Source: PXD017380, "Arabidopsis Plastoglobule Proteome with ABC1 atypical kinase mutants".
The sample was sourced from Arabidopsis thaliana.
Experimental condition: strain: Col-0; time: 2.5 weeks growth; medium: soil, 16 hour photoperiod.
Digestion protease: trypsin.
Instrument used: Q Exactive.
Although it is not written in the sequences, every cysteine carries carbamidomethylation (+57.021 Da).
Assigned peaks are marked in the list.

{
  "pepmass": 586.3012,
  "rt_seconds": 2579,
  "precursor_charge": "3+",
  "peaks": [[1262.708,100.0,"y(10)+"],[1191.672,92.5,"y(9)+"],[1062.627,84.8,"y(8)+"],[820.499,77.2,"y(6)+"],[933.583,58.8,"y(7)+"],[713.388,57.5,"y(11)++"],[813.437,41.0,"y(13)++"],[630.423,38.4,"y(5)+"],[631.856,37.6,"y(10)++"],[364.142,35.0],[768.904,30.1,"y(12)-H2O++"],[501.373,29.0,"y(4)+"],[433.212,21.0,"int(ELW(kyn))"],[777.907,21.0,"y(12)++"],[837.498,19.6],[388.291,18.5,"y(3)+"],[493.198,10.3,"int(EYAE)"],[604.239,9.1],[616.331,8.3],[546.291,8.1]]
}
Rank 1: MAEYAEELW(kyn)ELLKK, probability 90%
Chemical formula: C80H125N17O25S
Error: +3.7 ppm
Intensity explained: 90%
Backbone bonds with an ion: 11 of 13
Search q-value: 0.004
Neutral mass: 1755.882 Da